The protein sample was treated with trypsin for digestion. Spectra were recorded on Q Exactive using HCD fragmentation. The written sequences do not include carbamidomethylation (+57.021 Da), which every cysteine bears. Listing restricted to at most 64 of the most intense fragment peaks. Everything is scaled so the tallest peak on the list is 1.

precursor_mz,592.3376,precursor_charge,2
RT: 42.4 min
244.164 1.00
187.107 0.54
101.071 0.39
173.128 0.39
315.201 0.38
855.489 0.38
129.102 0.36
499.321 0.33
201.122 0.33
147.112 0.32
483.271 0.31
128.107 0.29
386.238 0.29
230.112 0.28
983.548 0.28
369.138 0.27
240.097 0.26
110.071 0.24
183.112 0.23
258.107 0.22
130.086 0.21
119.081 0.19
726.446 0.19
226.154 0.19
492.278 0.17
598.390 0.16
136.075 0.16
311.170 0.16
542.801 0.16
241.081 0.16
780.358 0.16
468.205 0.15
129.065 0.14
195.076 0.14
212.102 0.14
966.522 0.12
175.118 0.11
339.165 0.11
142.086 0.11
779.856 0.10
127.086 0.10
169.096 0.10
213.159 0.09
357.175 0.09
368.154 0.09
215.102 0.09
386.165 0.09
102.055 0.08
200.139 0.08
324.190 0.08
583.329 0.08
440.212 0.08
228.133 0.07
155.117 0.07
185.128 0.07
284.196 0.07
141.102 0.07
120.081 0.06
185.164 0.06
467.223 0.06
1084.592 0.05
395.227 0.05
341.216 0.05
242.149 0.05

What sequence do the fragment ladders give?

Converting the precursor at m/z 592.3376 (2+) to neutral mass gives 1182.661 Da.

y ladder, starting at 19.018 for water plus a proton, read from the C-terminus:
y1 147.112: +128.094 = K
y2 244.164: +97.052 = P
y3 315.201: +71.037 = A
y4 386.238: +71.037 = A
y5 499.321: +113.083 = L/I
y6 598.390: +99.069 = V
y7 726.446: +128.056 = Q
y8 855.489: +129.043 = E
y9 983.548: +128.059 = Q
y10 1084.592: +101.044 = T
Subtracting the last y ion from MH+: 99.08 = V

The matching peptide is VTQEQVLAAPK; 1182.661 Da is its calculated mass. The mass differences alone cannot distinguish L from I.

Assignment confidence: high
Peak labels: 244.164 is y(2) | 101.071 is immonium Q | 173.128 is a(2) | 315.201 is y(3) | 855.489 is y(8) | 129.102 is y(1)-H2O | 499.321 is y(5) | 201.122 is b(2) | 147.112 is y(1) | 483.271 is y(9)-H2O^2 | 386.238 is y(4) | 230.112 is internal-TQ | 983.548 is y(9) | 240.097 is internal-QE-H2O | 183.112 is b(2)-H2O | 258.107 is internal-QE | 130.086 is y(1)-NH3 | 726.446 is y(7) | 226.154 is y(2)-H2O | 492.278 is y(9)^2 | 598.390 is y(6) | 311.170 is b(3)-H2O | 542.801 is y(10)^2 | 212.102 is internal-TQ-H2O | 966.522 is y(9)-NH3 | 339.165 is internal-EQV-H2O | 169.096 is internal-AP | 213.159 is internal-VL | 357.175 is internal-EQV | 368.154 is internal-QEQ-H2O | 386.165 is internal-QEQ | 102.055 is immonium E | 200.139 is internal-QV-CO | 583.329 is p-H2O^2 | 440.212 is b(4)-H2O | 228.133 is internal-QV | 185.128 is internal-LA | 284.196 is internal-VLA | 141.102 is internal-AP-CO | 185.164 is internal-VL-CO | 1084.592 is y(10) | 341.216 is internal-QVL